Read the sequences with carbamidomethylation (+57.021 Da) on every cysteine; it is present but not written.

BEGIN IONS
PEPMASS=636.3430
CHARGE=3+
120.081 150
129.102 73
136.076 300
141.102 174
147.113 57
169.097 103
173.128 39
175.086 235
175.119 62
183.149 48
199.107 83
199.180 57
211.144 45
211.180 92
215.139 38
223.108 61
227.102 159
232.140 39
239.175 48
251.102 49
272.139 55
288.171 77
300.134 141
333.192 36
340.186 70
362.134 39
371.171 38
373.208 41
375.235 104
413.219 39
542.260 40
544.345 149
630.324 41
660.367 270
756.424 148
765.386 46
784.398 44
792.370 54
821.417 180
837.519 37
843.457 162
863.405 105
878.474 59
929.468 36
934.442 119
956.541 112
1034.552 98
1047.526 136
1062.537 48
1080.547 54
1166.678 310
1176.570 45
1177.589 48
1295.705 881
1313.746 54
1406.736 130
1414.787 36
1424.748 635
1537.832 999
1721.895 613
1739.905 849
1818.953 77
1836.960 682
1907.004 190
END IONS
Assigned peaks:
  1166.678 y(11)
  136.076 immonium Y
  1907.004 precursor
  843.457 y(8)
  120.081 immonium F
  544.345 y(5)
  756.424 y(7)
  956.541 y(9)
  129.102 y(1)-H2O
  223.108 a(2)
  147.113 y(1)
  1313.746 y(12)
  251.102 b(2)
  362.134 b(3)-H2O
  1414.787 y(13)
Hits:
- YSEITFPILSPDPATKK [confident]
PTMs: none | Mass error: -0.8 ppm | Share of listed intensity explained: 19% | Bond coverage: 9 of 16 | Neutral mass: 1906.007 Da

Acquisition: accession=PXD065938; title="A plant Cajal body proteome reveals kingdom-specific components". The analysed material came from Nicotiana benthamiana. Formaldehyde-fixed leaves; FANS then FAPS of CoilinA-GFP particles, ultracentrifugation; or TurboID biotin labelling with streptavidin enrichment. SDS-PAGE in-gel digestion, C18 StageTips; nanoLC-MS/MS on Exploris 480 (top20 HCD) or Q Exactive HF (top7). Conditions of this sample: material: leaf nuclear fractions and isolated Cajal bodies; extract: fluorescence-activated sorted nuclei and particles, crosslink reversed; method: label-free, Orbitrap Exploris 480, top20 HCD; pooled peak list. Peptides were generated by digestion with trypsin. Charge deconvolution was applied to those fragments whose charge was readable.